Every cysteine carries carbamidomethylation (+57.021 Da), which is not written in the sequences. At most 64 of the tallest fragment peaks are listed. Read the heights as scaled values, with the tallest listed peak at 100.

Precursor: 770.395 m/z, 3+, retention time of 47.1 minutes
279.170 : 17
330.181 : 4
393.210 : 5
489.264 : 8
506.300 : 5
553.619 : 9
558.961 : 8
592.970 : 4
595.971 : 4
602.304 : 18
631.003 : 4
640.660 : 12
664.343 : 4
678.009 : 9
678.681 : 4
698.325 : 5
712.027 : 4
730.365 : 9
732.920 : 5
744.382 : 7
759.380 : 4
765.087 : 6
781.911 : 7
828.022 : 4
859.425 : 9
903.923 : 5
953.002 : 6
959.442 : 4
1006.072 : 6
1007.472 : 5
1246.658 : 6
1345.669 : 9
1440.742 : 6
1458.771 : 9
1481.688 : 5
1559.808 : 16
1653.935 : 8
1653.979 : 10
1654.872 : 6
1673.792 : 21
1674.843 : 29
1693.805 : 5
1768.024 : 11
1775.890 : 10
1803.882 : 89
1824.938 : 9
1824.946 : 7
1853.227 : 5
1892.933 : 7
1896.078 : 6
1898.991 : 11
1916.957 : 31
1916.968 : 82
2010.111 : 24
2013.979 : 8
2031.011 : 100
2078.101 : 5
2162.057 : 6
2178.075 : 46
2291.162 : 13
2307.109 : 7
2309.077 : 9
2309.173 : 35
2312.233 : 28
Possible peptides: {"M(+15.99)NKVELQAKADTLTDEINFL": "very likely, 90%"}
Intensity explained: 55%
Backbone bonds with an ion: 9 of 19
Labelled peaks:
279.170  y2
393.210  y3
506.300  y4
859.425  b7
1345.669  b12
1458.771  b13
1559.808  b14
1674.843  b15
1803.882  b16
1916.968  b17
2031.011  b18
2178.075  b19
489.264  y4-NH3
664.343  b12-H2O 2+
1440.742  b13-H2O
2013.979  b18-NH3
1775.890  a16
2309.173  prec

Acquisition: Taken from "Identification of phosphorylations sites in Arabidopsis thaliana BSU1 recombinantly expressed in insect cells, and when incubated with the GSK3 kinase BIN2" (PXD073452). The sample was sourced from Arabidopsis thaliana. Cleaved with chymotrypsin.